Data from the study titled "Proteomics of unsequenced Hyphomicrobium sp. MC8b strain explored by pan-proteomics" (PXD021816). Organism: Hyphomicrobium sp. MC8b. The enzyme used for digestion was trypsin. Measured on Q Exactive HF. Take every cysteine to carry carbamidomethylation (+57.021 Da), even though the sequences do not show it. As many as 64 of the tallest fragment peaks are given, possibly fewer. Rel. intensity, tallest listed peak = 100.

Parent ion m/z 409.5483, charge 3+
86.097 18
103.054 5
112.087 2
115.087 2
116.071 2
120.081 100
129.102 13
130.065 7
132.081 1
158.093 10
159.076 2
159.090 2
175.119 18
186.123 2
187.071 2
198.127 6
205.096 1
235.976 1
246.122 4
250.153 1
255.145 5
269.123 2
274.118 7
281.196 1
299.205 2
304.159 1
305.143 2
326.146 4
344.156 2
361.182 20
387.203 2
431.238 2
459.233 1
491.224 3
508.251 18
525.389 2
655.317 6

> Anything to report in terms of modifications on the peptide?
No, none.

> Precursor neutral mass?
With 1.00728 as the proton mass, (m/z − 1.00728) × 3 = 1225.623 Da.

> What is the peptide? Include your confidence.
* GKSWLFFGER, almost certain, 99%

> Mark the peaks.
imm F at 120.081; y3 at 361.182; imm L/I at 86.097; y4 at 508.251; y1 at 175.119; y1-NH3 at 158.093; int(SW) at 274.118; y5 at 655.317; b3-H2O at 255.145; int(SW-CO) at 246.122; y4-NH3 at 491.224; imm W at 159.090; int(GE-CO) at 159.076; b2 at 186.123; a4 at 431.238; imm R-NH3 at 112.087; int(GE) at 187.071; y3-NH3 at 344.156; int(SWL) at 387.203; b4 at 459.233; int(FG) at 205.096; y2 at 304.159